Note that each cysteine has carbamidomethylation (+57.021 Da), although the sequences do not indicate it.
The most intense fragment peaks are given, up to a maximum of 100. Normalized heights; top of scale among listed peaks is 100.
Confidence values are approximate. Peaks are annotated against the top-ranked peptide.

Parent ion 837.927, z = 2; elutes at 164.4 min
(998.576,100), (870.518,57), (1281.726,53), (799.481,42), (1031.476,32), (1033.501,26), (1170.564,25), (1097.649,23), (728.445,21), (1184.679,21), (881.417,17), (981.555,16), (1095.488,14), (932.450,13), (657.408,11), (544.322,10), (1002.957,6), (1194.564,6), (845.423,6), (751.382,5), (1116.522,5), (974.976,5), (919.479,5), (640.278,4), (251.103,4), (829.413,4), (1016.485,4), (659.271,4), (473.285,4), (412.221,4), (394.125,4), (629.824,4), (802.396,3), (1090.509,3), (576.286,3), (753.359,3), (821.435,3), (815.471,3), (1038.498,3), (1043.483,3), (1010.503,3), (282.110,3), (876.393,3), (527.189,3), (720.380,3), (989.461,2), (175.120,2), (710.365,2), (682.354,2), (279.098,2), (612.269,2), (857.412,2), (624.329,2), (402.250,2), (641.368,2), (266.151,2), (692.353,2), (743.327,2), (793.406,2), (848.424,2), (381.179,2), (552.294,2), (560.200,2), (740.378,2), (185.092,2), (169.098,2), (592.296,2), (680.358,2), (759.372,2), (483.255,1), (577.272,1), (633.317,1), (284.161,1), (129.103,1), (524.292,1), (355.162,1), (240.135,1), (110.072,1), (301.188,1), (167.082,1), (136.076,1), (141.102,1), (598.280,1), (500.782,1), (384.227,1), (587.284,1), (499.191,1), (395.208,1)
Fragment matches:
- imm(Y), 136.08
- int. PS-H2O, 167.08
- y(1), 175.12
- int. PS, 185.09
- a(2), 251.10
- int. PSV-H2O, 266.15
- b(2), 279.10
- int. PSV, 284.16
- b(3), 394.13
- y(4), 402.25
- int. PSVQ, 412.22
- y(5), 473.29
- int. PSVQA, 483.26
- y(6), 544.32
- b(5)-H2O, 560.20
- y(14)^2, 641.37
- y(7), 657.41
- b(6)-H2O, 659.27
- y(8), 728.45
- y(9), 799.48
- parent-NH3^2, 829.41
- y(10), 870.52
- y(11)-NH3, 981.56
- y(11), 998.58
- y(12), 1097.65
- y(13), 1184.68
- y(14), 1281.73
Hits:
1) DYDPSVQAAALAAAVGR 99%
Calculated mass: 1673.8373 Da
Protein match: GPN-loop GTPase (TGRH88_026300, A0A7J6KA25)
Taxon: Toxoplasma gondii
Neutral mass: 1673.839 Da
Residues the ladder does not order: D1-Y2, A14-G16

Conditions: The study's record names Homo sapiens and Toxoplasma gondii RH. Recorded for this sample: strain: RH AP2XII-1 mAID / AP2XI-2 mAID; material: infected human foreskin fibroblast cells; genotype: AP2XII-1 and AP2XI-2 conditional double knockdown (auxin-inducible degron); treatment: indole-3-acetic acid (AP2 depletion); time: 48 h; medium: DMEM with 10% fetal bovine serum. Digestion enzyme: trypsin. Note that the instrument was Q Exactive HF.